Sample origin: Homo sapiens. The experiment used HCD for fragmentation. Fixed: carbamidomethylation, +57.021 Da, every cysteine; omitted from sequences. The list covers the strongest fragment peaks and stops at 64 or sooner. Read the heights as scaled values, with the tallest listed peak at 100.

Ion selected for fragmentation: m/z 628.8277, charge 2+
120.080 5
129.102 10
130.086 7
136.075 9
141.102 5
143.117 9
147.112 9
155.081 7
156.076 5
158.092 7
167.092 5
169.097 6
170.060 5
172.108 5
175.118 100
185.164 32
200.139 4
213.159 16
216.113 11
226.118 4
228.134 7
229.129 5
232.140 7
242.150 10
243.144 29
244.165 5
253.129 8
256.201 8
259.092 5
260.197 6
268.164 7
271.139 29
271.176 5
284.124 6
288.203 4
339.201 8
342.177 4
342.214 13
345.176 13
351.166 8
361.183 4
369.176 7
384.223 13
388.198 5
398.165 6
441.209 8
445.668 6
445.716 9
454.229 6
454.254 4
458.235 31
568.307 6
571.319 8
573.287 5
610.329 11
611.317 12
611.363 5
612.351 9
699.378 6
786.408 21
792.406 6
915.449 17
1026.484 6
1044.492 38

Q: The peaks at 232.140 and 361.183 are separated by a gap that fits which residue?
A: A residue mass of 129.043, that of glutamate (E), matches the observed gap of 129.043.

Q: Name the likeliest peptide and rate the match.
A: LVEESQLPEGR
Estimated confidence: 99%

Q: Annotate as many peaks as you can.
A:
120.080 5 none
129.102 10 none
130.086 7 none
136.075 9 none
141.102 5 none
143.117 9 none
147.112 9 none
155.081 7 none
156.076 5 none
158.092 7 y(1)-NH3
167.092 5 none
169.097 6 none
170.060 5 none
172.108 5 none
175.118 100 y(1)
185.164 32 a(2)
200.139 4 none
213.159 16 b(2)
216.113 11 none
226.118 4 none
228.134 7 none
229.129 5 none
232.140 7 y(2)
242.150 10 internal QL
243.144 29 none
244.165 5 none
253.129 8 none
256.201 8 none
259.092 5 internal EE
260.197 6 none
268.164 7 none
271.139 29 none
271.176 5 none
284.124 6 internal PEG
288.203 4 none
339.201 8 internal QLP
342.177 4 none
342.214 13 none
345.176 13 none
351.166 8 none
361.183 4 y(3)
369.176 7 none
384.223 13 none
388.198 5 none
398.165 6 none
441.209 8 y(4)-NH3
445.668 6 none
445.716 9 none
454.229 6 none
454.254 4 none
458.235 31 y(4)
568.307 6 none
571.319 8 y(5)
573.287 5 none
610.329 11 none
611.317 12 none
611.363 5 none
612.351 9 none
699.378 6 y(6)
786.408 21 y(7)
792.406 6 none
915.449 17 y(8)
1026.484 6 y(9)-H2O
1044.492 38 y(9)

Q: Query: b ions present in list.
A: b2.

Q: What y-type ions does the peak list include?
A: y1, y2, y3, y4, y5, y6, y7, y8 and y9.